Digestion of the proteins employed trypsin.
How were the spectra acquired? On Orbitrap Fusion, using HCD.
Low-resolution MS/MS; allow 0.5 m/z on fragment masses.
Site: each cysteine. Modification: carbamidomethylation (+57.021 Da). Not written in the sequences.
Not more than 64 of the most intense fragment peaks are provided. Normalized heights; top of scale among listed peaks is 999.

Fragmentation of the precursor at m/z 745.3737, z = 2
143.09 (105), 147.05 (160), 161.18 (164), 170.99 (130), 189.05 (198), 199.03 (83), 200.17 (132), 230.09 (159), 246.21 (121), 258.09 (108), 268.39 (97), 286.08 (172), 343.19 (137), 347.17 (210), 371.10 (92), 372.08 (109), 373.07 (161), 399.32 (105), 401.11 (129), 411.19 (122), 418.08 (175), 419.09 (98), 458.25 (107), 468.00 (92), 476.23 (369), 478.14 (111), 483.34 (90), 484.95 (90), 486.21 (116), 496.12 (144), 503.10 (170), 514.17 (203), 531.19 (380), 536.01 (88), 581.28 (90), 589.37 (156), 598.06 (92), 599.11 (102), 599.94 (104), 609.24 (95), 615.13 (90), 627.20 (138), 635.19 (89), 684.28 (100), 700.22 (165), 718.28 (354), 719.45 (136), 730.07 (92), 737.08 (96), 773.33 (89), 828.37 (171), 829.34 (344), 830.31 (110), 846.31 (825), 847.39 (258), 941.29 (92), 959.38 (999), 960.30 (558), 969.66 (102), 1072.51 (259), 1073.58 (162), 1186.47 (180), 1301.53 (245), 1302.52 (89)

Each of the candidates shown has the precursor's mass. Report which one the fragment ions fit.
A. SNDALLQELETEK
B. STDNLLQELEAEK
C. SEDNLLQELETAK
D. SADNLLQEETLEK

B = STDNLLQELEAEK. Match counts for b and y ions: 1 for A, 13 for B, 1 for C and 2 for D.

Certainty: high, 99%
Fragment annotation: {"y8+": 959.38, "y7+": 846.31, "y8+ iso1": 960.30, "b5+": 531.19, "y4+": 476.23, "y6+": 718.28, "y7-NH3+": 829.34, "y9+": 1072.51, "y7+ iso1": 847.39, "y11+": 1301.53, "y3+": 347.17, "b5-NH3+": 514.17, "b2+": 189.05, "y10+": 1186.47, "b4+": 418.08, "b3-H2O+": 286.08, "y7-H2O+": 828.37, "a5+": 503.10, "y9+ iso1": 1073.58, "y1+": 147.05, "y5+": 589.37, "b6-NH3+": 627.20, "y6+ iso1": 719.45, "b2-H2O+": 170.99, "b4-NH3+": 401.11, "y7-NH3+ iso1": 830.31, "y2-H2O+": 258.09, "y11+ iso1": 1302.52}